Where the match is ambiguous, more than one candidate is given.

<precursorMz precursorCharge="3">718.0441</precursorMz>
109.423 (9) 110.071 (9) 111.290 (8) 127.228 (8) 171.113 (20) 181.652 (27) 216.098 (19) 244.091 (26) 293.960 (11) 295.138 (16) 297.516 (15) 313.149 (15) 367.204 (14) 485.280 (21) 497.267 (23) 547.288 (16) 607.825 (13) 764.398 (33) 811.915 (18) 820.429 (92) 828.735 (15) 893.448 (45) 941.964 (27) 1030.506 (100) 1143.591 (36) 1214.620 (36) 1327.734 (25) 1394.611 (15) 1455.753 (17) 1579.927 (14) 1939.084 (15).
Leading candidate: IGVNEPSQLAIHENAYGLAR
Confidence in the match: near certain
Formula: C94H150N28O30 | Precursor error: +1.5 ppm | Backbone bonds with an ion: 10 of 19 | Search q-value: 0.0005 | From protein: Fructose-bisphosphate aldolase 6, cytosolic (FBA6, Q9SJQ9) | Location: 149-168 | Precursor neutral mass: 2151.110 Da
Ions assigned: y7 = 764.40 | y8 +E = 893.45 | y9 +H = 1030.51 | y10 +I = 1143.59 | y11 +A = 1214.62 | y11(2+) = 607.83 | y12 +L = 1327.73 | y13 +Q = 1455.75 | y15(2+) +PS = 820.43 | y17(2+) +NE = 941.96 | b2 +IG = 171.11 | y15-NH3(2+) = 811.92 | b4-NH3 = 367.20 | int SQ = 216.10 | int NE = 244.09 | int PSQ-H2O = 295.14 | int PSQ = 313.15 | Imm-H = 110.07

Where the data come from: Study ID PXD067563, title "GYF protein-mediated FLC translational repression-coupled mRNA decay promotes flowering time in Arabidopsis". Species: Arabidopsis thaliana. Digestion was done with trypsin. Fragmentation was carried out by HCD, with Orbitrap Eclipse as the instrument.